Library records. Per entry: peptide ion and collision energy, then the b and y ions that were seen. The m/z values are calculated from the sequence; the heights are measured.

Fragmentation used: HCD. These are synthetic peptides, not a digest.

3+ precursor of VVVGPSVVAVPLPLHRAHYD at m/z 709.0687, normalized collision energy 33
134.045 4 y1
199.144 83 b2
297.108 3 y2
298.213 8 b3
355.234 11 b4
434.167 3 y3
504.754 35 y8^2+
539.319 5 b6
561.296 2 y9^2+
609.823 49 y10^2+
638.387 2 b7
659.357 15 y11^2+
661.305 5 y5
694.875 16 y12^2+
744.410 26 y13^2+
793.944 8 y14^2+
798.364 6 y6
808.493 2 b9
837.460 7 y15^2+
885.986 10 y16^2+
911.448 3 y7
914.497 17 y17^2+
964.031 10 y18^2+
1008.501 34 y8
1121.585 5 y9
1218.638 100 y10
1317.706 9 y11
1388.743 13 y12
1487.812 6 y13

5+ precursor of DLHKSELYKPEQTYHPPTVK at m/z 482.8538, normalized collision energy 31
147.113 61 y1
222.644 4 y4^2+
229.118 13 b2
246.181 9 y2
271.171 100 y5^2+
339.700 7 y6^2+
347.229 4 y3
355.677 4 b6^2+
366.177 18 b3
432.891 10 y11^3+
444.282 41 y4
471.756 8 y8^2+
475.589 9 y12^3+
490.253 5 b12^3+
494.272 11 b4
529.944 8 y13^3+
541.334 88 y5
557.798 8 b9^2+
567.638 18 y14^3+
578.290 11 b14^3+
581.304 8 b5
600.306 6 y10^2+
606.325 7 b10^2+
623.976 13 b15^3+
648.833 54 y11^2+
722.360 15 b18^3+
734.875 10 b12^2+
785.399 10 b13^2+
823.431 8 b7
866.931 11 b14^2+
986.494 7 b8

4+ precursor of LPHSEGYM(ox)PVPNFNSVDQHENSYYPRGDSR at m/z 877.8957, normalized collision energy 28
175.119 13 y1
211.144 4 b2
262.151 92 y2
348.203 7 b3
392.685 6 b7^2+
434.199 25 y4
435.235 4 b4
466.203 39 b8^2+
514.729 7 b9^2+
550.760 16 y9^2+
564.263 9 b10^2+
564.278 9 b5
607.781 3 y10^2+
621.299 6 b6
637.286 4 y16^3+
672.302 9 y11^2+
740.832 10 y12^2+
762.337 5 y19^3+
784.362 42 b7
794.688 10 y20^3+
804.861 35 y13^2+
850.417 5 y7
862.375 16 y14^2+
911.909 8 y15^2+
931.398 100 b8
955.425 58 y16^2+
1012.446 6 y17^2+
1083.489 6 b19^2+
1085.980 10 y18^2+
1100.512 14 y9
1127.519 18 b10
1132.497 4 y29^3+
1143.002 5 y19^2+
1191.528 53 y20^2+
1224.572 4 b11
1289.589 4 y22^2+
1608.715 4 y13

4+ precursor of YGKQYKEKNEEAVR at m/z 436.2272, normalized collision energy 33
137.597 1 y2^2+
173.116 2 y3^2+
175.119 44 y1
221.092 7 b2
239.126 1 b4^2+
274.187 31 y2
342.519 1 b8^3+
345.224 100 y3
349.187 6 b3
359.180 2 y6^2+
368.200 1 y9^3+
380.533 2 b9^3+
384.706 2 b6^2+
422.554 1 y10^3+
423.227 11 y7^2+
423.547 3 b10^3+
465.241 3 y11^3+
466.561 2 b11^3+
474.267 50 y4
477.246 13 b4
487.749 10 y8^2+
507.939 13 y12^3+
513.274 4 b8^2+
526.946 72 y13^3+
551.796 20 y9^2+
570.296 2 b9^2+
603.310 30 y5
633.328 23 y10^2+
634.817 3 b10^2+
640.309 3 b5
697.357 19 y11^2+
699.338 4 b11^2+
717.353 24 y6
845.448 7 y7
897.446 1 b7
974.490 7 y8
1102.585 2 y9

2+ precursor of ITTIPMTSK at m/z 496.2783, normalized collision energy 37
147.113 29 y1
215.139 16 b2
234.145 12 y2
282.147 4 y5^2+
335.193 30 y3
466.233 4 y4
563.286 100 y5
676.370 7 y6
777.417 8 y7
878.465 10 y8

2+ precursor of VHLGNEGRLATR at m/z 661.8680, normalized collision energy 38
175.119 40 y1
237.135 100 b2
276.167 5 y2
337.209 4 y6^2+
347.204 3 y3
350.219 24 b3
460.288 7 y4
487.262 8 y9^2+
543.804 19 y10^2+
612.334 33 y11^2+
673.410 6 y6
916.496 5 y8
973.517 6 y9
1086.601 13 y10
1148.617 4 b11

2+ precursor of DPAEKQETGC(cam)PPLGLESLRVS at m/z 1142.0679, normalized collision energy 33
213.087 13 b2
284.124 28 b3
361.219 7 y3
413.167 32 b4
541.262 9 b5
561.336 19 y5
669.320 21 b6
690.378 11 y6
798.363 15 b7
860.484 31 y8
935.988 17 y17^2+
956.432 6 b9
1000.510 11 y18^2+
1070.620 17 y10
1084.554 59 y20^2+
1116.463 16 b10
1167.673 100 y11
1327.704 11 y12
1384.725 10 y13
1485.773 15 y14